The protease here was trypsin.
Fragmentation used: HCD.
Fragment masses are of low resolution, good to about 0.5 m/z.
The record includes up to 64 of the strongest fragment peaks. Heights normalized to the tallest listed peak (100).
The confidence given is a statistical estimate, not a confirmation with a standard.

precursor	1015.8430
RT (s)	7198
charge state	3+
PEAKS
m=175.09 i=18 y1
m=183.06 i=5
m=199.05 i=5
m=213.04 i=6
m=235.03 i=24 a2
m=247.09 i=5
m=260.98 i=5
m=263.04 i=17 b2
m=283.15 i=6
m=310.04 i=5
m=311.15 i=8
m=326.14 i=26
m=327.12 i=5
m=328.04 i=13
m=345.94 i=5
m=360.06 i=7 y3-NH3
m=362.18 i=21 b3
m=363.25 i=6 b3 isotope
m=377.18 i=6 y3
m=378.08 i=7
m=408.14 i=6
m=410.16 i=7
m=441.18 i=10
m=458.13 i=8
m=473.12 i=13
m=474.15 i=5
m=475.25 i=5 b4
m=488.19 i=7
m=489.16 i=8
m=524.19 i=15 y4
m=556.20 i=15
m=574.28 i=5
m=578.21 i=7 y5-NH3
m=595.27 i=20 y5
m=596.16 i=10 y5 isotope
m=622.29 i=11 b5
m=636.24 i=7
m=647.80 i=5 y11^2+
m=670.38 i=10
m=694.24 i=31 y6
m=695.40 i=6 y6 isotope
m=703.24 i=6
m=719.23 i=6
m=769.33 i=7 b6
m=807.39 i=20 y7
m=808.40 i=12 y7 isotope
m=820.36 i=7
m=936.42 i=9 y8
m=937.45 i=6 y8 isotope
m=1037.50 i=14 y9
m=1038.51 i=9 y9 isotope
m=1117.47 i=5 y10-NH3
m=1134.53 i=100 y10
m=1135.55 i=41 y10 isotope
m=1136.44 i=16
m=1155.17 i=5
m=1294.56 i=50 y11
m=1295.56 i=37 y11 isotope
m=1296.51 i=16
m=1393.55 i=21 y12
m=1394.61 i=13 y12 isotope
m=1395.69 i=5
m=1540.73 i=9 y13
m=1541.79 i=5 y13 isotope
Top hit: YVVLFFYPLDFTFVC[+57.0215]PTEIVAFSDR (99%)
Calculated mass: 3044.5034 Da; Mass error: +1.2 ppm; Cleavages seen: 17 of 24; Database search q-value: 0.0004; Neutral mass: 3044.507 Da; Stretches of unproven order: Y1-V2, Y7-T12, S23-D24